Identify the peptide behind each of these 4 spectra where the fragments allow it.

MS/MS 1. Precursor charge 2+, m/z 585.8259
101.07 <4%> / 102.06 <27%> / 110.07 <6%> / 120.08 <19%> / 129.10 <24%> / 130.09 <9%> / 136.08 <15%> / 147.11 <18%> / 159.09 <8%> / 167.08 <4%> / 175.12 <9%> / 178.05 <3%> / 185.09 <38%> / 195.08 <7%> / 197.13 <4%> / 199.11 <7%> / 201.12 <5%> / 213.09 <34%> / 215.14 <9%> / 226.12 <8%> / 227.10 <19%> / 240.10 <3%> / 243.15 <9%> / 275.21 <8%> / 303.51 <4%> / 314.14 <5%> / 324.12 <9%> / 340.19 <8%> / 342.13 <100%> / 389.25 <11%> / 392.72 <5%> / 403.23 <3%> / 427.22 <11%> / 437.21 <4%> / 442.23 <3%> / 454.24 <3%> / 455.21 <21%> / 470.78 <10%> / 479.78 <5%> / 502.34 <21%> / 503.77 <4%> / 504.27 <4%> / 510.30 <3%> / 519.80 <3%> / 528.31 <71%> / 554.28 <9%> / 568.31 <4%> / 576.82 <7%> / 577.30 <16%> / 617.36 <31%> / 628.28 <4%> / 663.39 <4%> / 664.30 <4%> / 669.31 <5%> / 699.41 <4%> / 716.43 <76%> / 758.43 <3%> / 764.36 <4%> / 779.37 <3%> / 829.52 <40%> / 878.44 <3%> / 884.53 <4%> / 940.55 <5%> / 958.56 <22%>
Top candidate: DPELVDINKK (0.99)
Marked peaks:
| m/z | ion |
|---|---|
| 147.11 | y1+ |
| 275.21 | y2+ |
| 389.25 | y3+ |
| 502.34 | y4+ |
| 617.36 | y5+ |
| 716.43 | y6+ |
| 829.52 | y7+ |
| 958.56 | y8+ |
| 479.78 | y8++ |
| 528.31 | y9++ |
| 213.09 | b2+ |
| 342.13 | b3+ |
| 455.21 | b4+ |
| 554.28 | b5+ |
| 669.31 | b6+ |
| 129.10 | y1-H2O+ |
| 130.09 | y1-NH3+ |
| 699.41 | y6-NH3+ |
| 940.55 | y8-H2O+ |
| 470.78 | y8-H2O++ |
| 195.08 | b2-H2O+ |
| 324.12 | b3-H2O+ |
| 437.21 | b4-H2O+ |
| 185.09 | a2+ |
| 314.14 | a3+ |
| 427.22 | a4+ |
| 576.82 | prec-H2O++ |
| 199.11 | internal PE-CO |
| 227.10 | internal PE |
| 243.15 | internal NK |
| 340.19 | internal PEL |
| 442.23 | internal VDIN |
| 102.06 | Imm-E |

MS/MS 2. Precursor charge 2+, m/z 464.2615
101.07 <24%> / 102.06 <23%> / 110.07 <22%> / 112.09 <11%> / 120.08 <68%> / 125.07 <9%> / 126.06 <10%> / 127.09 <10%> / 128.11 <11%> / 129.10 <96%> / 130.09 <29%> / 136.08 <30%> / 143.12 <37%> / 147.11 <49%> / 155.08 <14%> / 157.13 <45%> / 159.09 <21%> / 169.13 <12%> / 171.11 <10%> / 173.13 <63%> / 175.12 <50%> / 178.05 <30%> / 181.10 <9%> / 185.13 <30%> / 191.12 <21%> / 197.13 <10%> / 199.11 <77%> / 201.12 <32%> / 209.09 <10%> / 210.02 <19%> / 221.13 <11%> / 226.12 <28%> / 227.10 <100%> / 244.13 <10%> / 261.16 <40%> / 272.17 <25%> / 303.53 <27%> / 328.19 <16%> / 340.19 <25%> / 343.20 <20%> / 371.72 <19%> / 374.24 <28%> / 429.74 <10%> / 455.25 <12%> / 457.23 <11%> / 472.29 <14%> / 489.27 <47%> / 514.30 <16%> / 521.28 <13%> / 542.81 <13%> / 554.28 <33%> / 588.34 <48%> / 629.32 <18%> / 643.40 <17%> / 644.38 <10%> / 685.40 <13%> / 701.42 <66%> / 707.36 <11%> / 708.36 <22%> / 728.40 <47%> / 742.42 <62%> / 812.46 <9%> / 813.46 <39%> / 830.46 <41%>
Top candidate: PELVDINK (0.99)
Marked peaks:
| m/z | ion |
|---|---|
| 147.11 | y1+ |
| 261.16 | y2+ |
| 374.24 | y3+ |
| 489.27 | y4+ |
| 588.34 | y5+ |
| 701.42 | y6+ |
| 830.46 | y7+ |
| 227.10 | b2+ |
| 340.19 | b3+ |
| 554.28 | b5+ |
| 129.10 | y1-H2O+ |
| 130.09 | y1-NH3+ |
| 244.13 | y2-NH3+ |
| 812.46 | y7-H2O+ |
| 209.09 | b2-H2O+ |
| 199.11 | a2+ |
| 328.19 | internal LVD |
| 457.23 | internal ELVD |
| 102.06 | Imm-E |

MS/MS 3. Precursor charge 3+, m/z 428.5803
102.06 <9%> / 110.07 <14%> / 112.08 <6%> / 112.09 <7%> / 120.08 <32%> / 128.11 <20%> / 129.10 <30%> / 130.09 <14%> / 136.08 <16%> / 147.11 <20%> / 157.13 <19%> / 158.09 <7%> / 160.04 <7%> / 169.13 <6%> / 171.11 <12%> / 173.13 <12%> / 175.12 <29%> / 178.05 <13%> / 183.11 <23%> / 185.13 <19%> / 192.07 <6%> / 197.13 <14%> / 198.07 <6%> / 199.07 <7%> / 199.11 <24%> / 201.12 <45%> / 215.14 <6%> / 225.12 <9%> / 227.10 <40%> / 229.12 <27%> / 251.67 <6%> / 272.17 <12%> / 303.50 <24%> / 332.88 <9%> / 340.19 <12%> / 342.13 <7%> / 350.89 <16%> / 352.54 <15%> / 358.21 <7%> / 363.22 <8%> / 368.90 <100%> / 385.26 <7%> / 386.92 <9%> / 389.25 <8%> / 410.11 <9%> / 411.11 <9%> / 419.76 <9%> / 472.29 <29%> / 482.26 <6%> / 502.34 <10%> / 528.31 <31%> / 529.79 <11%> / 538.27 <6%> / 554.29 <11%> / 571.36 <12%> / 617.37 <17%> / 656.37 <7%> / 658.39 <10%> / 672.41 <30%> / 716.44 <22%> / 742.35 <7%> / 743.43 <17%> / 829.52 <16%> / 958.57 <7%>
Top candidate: LDPELVDINKK (0.99)
Marked peaks:
| m/z | ion |
|---|---|
| 147.11 | y1+ |
| 389.25 | y3+ |
| 502.34 | y4+ |
| 251.67 | y4++ |
| 617.37 | y5+ |
| 716.44 | y6+ |
| 829.52 | y7+ |
| 958.57 | y8+ |
| 528.31 | y9++ |
| 352.54 | y9+++ |
| 229.12 | b2+ |
| 129.10 | y1-H2O+ |
| 130.09 | y1-NH3+ |
| 201.12 | a2+ |
| 340.19 | internal PEL |
| 342.13 | internal DPE |
| 102.06 | Imm-E |

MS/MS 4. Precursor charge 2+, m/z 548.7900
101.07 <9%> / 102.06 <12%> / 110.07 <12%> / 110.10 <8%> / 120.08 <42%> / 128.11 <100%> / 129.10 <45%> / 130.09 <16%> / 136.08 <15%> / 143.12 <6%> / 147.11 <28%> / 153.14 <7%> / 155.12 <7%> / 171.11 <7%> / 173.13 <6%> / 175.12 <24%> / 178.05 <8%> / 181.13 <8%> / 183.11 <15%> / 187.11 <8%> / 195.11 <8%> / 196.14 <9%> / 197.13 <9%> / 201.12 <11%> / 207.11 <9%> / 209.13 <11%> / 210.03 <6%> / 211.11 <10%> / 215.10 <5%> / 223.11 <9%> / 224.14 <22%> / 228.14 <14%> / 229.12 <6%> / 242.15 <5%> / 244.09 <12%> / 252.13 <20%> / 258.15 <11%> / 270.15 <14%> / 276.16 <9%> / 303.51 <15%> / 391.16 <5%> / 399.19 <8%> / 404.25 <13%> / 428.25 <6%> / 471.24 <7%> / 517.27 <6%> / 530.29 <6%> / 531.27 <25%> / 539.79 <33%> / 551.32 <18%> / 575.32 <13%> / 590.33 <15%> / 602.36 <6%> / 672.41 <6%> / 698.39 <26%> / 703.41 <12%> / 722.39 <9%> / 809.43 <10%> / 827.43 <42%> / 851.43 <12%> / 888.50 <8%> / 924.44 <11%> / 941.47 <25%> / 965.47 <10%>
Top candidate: [Acetyl]-LNEFFKEK (0.80)
Marked peaks:
| m/z | ion |
|---|---|
| 147.11 | y1+ |
| 276.16 | y2+ |
| 404.25 | y3+ |
| 551.32 | y4+ |
| 698.39 | y5+ |
| 827.43 | y6+ |
| 941.47 | y7+ |
| 471.24 | y7++ |
| 270.15 | b2+ |
| 399.19 | b3+ |
| 129.10 | y1-H2O+ |
| 130.09 | y1-NH3+ |
| 258.15 | y2-H2O+ |
| 809.43 | y6-H2O+ |
| 924.44 | y7-NH3+ |
| 252.13 | b2-H2O+ |
| 128.11 | a1+ |
| 242.15 | a2+ |
| 539.79 | prec-H2O++ |
| 244.09 | internal NE |
| 391.16 | internal NEF |
| 102.06 | Imm-E |
| 120.08 | Imm-F |

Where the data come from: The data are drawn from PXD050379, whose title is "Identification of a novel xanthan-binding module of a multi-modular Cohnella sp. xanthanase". The analysed material came from Cohnella sp. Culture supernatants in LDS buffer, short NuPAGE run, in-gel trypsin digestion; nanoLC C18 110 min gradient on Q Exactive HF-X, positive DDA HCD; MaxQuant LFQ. Experimental condition: strain: 56 VKM B-36720; genome: JAZDQE000000000; material: culture supernatant (secretome); extract: in-gel tryptic digest. The protease here was trypsin. MS2 fragmentation method: HCD.